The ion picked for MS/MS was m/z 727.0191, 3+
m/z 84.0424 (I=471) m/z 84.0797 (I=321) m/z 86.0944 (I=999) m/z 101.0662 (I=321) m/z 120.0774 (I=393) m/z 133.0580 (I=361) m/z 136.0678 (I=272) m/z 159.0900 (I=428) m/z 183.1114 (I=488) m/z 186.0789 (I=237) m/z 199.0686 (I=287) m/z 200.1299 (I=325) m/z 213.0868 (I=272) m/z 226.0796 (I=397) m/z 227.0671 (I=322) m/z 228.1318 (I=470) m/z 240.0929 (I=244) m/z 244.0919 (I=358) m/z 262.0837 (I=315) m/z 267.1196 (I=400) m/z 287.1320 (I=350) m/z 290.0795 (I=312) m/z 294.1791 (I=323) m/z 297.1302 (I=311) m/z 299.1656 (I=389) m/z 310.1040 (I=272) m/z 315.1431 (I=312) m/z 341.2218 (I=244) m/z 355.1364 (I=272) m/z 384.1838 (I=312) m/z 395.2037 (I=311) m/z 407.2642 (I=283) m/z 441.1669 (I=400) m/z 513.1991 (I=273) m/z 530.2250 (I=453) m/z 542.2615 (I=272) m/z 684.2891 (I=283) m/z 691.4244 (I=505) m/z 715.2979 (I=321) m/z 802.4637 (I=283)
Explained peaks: 294.1791 is y(2), 407.2642 is y(3), 691.4244 is y(6), 244.0919 is b(2), 530.2250 is b(5), 226.0796 is b(2)-H2O, 227.0671 is b(2)-NH3, 441.1669 is b(4)-H2O, 513.1991 is b(5)-NH3, 287.1320 is internal TNA, 84.0797 is imm(K-NH3), 86.0944 is imm(L/I), 159.0900 is imm(W)
Putative peptide: DQTNAWQNLC(+57.02)EQGLNLFK [fairly high]
PTMs: carbamidomethylation on C10
Molecular formula: C94H143N27O31S
Calculated mass: 2178.0164 Da
Precursor mass error: +8.7 ppm
Explained intensity: 38%
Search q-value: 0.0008
Precursor neutral mass: 2178.035 Da

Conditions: Experimental condition: organism: Helicobacter pylori. Digestion protease: trypsin.